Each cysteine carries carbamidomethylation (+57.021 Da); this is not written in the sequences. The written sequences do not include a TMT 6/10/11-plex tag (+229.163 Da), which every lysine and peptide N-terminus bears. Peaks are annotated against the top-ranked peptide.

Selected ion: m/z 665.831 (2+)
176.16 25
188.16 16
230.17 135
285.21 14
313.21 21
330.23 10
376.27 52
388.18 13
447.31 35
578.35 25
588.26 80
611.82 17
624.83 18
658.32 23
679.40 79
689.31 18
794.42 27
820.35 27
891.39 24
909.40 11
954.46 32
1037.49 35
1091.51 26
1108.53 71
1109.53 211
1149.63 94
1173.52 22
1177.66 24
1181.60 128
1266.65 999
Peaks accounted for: 230.17 [intact tag] | 376.27 [y(1)] | 447.31 [y(2)] | 578.35 [y(3)] | 588.26 [b(3)-CH4SO] | 679.40 [y(4)] | 689.31 [b(4)-CH4SO] | 794.42 [y(5)] | 820.35 [b(5)-CH4SO] | 891.39 [b(6)-CH4SO] | 954.46 [y(6)]
Leading candidate: M[+15.9949]CDTMAK
Conf.: fairly high
Mods: oxidation on M1 | Chemical formula: C48[13C]8H97N11[15N]2O17S3 | Bonds covered: 6 of 6 | Organism: Nematostella vectensis | Residues whose order the peaks leave open: none

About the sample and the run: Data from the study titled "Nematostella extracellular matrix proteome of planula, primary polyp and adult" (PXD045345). Origin (species): Nematostella vectensis. Sample conditions: material: decellularized mesoglea (extracellular matrix). Peptides were generated by digestion with trypsin. Instrument of acquisition: Q Exactive.